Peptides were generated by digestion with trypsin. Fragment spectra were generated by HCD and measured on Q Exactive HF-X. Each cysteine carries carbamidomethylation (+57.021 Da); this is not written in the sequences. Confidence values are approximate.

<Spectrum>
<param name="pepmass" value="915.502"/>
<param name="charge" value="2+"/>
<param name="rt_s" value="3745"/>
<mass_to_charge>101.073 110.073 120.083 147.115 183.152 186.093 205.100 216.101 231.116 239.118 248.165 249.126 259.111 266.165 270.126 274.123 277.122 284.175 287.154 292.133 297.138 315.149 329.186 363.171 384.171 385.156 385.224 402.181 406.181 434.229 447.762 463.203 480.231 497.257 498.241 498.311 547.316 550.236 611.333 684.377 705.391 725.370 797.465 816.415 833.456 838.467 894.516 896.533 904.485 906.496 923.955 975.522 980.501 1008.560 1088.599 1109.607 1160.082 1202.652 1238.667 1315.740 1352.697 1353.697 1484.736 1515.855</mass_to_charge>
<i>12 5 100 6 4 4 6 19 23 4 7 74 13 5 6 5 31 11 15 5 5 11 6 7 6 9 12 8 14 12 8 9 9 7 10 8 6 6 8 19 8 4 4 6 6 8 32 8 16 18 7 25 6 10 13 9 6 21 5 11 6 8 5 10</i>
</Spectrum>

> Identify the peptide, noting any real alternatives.
* QWSLLNLAAQSALGETK | 0.99

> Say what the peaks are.
101.073  a1
147.115  y1
248.165  y2
287.154  a2
297.138  b2-H2O
315.149  b2
329.186  internal-SALG
384.171  b3-H2O
385.156  b3-NH3
402.181  b3
434.229  y4
497.257  b4-H2O
498.241  b4-NH3
547.316  y5
611.333  b5-NH3
705.391  y7
725.370  b6-NH3
816.415  y8-NH3
904.485  y9
906.496  parent-H2O^2
975.522  y10
1088.599  y11
1202.652  y12
1315.740  y13
1515.855  y15
Likely interfering peptide: EFFGSSQLSQFMDQTNPLGELTHK, charge 3, m/z 914.44; its peaks: b2 277.122, y2 284.175, y3 385.224, y4 498.311, y6 684.377, y7 797.465, y8 894.516, y9 1008.560, y10 1109.607, y12 1352.697